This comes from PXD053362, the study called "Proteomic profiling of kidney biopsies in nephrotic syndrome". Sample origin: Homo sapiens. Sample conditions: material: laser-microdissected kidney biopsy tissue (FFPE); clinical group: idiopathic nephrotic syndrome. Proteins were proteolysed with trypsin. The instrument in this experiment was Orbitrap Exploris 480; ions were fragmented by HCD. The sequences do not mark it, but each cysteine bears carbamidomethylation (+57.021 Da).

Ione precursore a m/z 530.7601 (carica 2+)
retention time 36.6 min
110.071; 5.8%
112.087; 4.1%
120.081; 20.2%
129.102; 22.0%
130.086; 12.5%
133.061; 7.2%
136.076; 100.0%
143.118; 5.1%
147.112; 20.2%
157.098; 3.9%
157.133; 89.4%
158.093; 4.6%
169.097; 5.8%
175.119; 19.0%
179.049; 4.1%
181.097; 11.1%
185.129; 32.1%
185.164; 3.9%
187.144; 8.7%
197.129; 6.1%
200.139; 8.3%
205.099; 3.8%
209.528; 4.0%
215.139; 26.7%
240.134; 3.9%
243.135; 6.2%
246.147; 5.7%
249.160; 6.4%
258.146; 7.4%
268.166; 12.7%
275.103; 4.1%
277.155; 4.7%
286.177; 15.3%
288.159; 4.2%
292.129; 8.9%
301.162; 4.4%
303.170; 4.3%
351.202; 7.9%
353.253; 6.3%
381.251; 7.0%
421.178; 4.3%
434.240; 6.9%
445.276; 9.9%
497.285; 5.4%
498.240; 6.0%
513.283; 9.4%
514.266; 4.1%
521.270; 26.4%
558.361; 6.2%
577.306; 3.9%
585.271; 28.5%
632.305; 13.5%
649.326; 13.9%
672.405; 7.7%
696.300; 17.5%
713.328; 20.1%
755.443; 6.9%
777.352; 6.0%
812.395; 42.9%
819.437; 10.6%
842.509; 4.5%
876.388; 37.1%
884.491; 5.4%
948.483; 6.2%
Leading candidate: ALYQSM(ox)GFK
Chance of being right: 0.99
PTMs: oxidation on M6
Theoretical neutral mass: 1059.5059 Da
Matched intensity: 61%
Backbone bonds with an ion: 6 of 8
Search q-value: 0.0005
Source protein: N-acetyltransferase 8 (NAT8, Q9UHE5)
Residues: 186-194
Organism: Homo sapiens
Specificity: one end was not made by the enzyme
Residues whose order the peaks leave open: A1-L2, G7-F8
Ions assigned: 147.112 y1, 351.202 y3, 498.240 y4, 585.271 y5, 713.328 y6, 876.388 y7, 185.129 b2, 129.102 y1-H2O, 130.086 y1-NH3, 277.155 y2-NH3, 434.240 y4-CH4SO, 521.270 y5-CH4SO, 649.326 y6-CH4SO, 696.300 y6-NH3, 812.395 y7-CH4SO, 157.133 a2, 292.129 int. YQ, 120.081 F immonium, 136.076 Y immonium